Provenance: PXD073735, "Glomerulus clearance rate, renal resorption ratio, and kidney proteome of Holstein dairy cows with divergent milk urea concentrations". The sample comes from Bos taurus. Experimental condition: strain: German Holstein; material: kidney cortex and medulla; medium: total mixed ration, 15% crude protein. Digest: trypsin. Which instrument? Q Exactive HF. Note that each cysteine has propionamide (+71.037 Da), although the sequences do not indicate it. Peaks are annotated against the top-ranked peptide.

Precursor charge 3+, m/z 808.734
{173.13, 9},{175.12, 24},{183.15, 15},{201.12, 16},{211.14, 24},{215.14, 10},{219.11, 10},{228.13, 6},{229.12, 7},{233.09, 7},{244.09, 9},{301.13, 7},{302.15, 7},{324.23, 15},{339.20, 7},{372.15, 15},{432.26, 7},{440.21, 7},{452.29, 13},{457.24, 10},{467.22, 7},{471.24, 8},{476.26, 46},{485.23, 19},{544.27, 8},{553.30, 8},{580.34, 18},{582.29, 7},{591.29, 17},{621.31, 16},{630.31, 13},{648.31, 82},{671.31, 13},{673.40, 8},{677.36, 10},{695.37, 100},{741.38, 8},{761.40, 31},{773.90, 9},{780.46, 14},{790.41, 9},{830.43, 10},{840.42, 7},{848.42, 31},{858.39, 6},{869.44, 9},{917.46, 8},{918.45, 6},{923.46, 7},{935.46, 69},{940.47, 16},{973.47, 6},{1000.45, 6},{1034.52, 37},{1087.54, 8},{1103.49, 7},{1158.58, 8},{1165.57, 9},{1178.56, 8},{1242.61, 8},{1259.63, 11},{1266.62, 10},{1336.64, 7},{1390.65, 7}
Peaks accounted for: 175.12 = y1 +R, 476.26 = y4 +GMI, 591.29 = y5 +N(deam), 648.31 = y6 +G, 761.40 = y7 +L, 848.42 = y8 +S, 935.46 = y9 +S, 1034.52 = y10 +V, 1165.57 = y11 +M, 1266.62 = y12 +T, 741.38 = b7, 869.44 = b8 +Q, 940.47 = b9 +A, 1087.54 = b10 +F, 544.27 = b10++, 1158.58 = b11 +A, 1259.63 = b12 +T, 630.31 = b12++, 1390.65 = b13 +M, 917.46 = b18++, 830.43 = y8-H2O, 918.45 = y9-NH3, 923.46 = b9-NH3, 1242.61 = b12-NH3, 621.31 = b12-H2O++, 173.13 = int. SL-CO, 183.15 = int. PL-CO, 201.12 = int. SL, 211.14 = int. PL, 219.11 = int. AF, 233.09 = int. TM
Putative peptide: GSEKPLEQAFATMVSSLGN(deam)GMIR (almost certain, 99%)
Formula: C103H170N28O35S2; Calculated mass: 2423.1825 Da; Explained intensity: 59%; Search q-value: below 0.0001; Species: Bos taurus; Observed mass: 2423.180 Da; Stretches of unproven order: G1-E7, G20-I22